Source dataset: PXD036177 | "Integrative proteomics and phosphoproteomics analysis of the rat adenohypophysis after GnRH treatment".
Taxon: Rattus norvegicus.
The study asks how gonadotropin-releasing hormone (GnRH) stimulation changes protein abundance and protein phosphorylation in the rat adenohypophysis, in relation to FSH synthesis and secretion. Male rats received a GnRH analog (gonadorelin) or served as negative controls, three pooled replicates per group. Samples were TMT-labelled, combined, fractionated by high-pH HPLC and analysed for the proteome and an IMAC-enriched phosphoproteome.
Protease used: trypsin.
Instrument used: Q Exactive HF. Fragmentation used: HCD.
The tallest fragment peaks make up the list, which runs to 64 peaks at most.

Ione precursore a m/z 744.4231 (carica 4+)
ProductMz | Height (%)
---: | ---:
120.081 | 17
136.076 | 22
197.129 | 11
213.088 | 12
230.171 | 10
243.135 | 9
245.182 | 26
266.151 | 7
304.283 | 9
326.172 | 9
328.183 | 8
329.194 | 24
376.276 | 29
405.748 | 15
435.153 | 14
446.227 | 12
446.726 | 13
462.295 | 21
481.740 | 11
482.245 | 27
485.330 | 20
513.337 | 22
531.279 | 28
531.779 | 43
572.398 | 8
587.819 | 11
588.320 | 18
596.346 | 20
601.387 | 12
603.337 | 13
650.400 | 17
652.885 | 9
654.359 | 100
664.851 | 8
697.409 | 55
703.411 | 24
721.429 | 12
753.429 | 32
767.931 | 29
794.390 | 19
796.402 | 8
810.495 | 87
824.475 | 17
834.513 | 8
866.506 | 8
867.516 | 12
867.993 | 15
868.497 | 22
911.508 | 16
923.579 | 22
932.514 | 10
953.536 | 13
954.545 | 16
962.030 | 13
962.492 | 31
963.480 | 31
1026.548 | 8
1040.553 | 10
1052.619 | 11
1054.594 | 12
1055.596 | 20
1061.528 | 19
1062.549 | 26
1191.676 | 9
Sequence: [TMT6plex]-LAAPDLLETSSLETITQQLAHHK[TMT6plex] (very strong)
Mods: a TMT 6/10/11-plex tag on the N-terminus and a TMT 6/10/11-plex tag on K23; Calculated monoisotopic mass: 2973.6541 Da; Cleavages seen: 17 of 22; Measured neutral mass: 2973.663 Da; Order taken from the database: L1-A3, P4-D5, T16-Q18
Identified fragments:
376.276  y1
513.337  y2
650.400  y3
721.429  y4
834.513  y5
1191.676  y8
596.346  y8 2+
652.885  y9 2+
703.411  y10 2+
767.931  y11 2+
824.475  y12 2+
867.993  y13 2+
911.508  y14 2+
962.030  y15 2+
1026.548  y16 2+
485.330  b3
697.409  b5
810.495  b6
923.579  b7
1052.619  b8
326.172  internal PDL
230.171  tag ion
868.497  y13 2+ isotope
Looks chimeric with: [TMT6plex]-FDTGSGPAVLTSLVPVEPGR, 3+, precursor 743.41. Ions: y3 329.194, y6 654.359, y7 753.429, b6 794.390, y8 866.506, y10 1054.594